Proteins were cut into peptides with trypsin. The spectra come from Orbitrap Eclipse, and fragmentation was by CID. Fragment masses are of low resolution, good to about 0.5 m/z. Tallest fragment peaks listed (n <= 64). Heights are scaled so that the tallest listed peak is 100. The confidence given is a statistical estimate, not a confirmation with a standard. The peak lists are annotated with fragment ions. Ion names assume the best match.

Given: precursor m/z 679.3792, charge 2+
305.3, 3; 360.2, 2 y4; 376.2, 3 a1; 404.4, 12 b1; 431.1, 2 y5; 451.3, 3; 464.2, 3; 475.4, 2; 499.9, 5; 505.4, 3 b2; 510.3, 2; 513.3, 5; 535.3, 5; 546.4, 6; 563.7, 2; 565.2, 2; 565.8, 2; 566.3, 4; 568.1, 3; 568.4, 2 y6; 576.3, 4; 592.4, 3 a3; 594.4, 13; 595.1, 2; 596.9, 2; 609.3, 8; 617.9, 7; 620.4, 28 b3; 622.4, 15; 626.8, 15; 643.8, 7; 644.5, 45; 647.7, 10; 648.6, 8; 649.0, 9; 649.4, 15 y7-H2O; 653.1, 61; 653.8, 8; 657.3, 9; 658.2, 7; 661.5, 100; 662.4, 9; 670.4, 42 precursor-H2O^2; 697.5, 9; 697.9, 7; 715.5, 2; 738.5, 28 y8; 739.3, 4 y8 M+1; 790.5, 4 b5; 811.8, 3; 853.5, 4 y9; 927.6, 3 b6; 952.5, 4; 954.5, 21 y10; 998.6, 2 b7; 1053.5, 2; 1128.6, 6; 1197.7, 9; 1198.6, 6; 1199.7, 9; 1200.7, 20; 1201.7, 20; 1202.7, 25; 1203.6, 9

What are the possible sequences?
(tmtpro)-VTDAVHAAGGR, probability 99%

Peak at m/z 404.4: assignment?
The ion at m/z 404.4 is b1, corresponding to the first residue (V), charge 1+.